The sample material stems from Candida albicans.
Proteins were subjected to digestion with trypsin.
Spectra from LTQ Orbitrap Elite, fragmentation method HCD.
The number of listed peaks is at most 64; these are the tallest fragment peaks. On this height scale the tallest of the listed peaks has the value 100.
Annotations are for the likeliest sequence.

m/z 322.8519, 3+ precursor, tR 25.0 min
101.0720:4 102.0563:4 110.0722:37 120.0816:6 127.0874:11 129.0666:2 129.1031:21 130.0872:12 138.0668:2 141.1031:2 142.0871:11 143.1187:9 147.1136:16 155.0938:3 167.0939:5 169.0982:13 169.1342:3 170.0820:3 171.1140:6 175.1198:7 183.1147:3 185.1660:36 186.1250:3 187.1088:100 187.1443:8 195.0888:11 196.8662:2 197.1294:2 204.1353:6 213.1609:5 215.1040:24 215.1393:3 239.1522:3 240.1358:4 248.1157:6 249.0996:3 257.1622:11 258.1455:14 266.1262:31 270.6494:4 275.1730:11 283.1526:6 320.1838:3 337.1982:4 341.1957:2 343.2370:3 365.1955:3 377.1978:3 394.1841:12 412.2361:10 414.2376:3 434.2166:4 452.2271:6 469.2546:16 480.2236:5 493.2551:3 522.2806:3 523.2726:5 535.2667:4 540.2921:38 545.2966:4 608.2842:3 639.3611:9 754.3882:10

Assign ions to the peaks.
y1 +K 147.1136
y2 +Q 275.1730
y3 +H 412.2361
y4 +G 469.2546
y5 +A 540.2921
y5^2+ 270.6494
y6 +V 639.3611
y6^2+ 320.1838
y7 +D 754.3882
b2 +LV 213.1609
y1-H2O 129.1031
y1-NH3 130.0872
y2-H2O 257.1622
y2-NH3 258.1455
y4-NH3 452.2271
a2 185.1660
AGH internal 266.1262
VAGH internal 365.1955
AGHQ internal 394.1841
Q immonium 101.0720
H immonium 110.0722

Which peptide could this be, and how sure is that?
LVDVAGHQK
Probability correct: 99%

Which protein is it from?
Mitochondrial thiamine pyrophosphate carrier 1 (CAALFM_C107820WA, Q5A7A9), residues 373 to 381.

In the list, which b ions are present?
b2.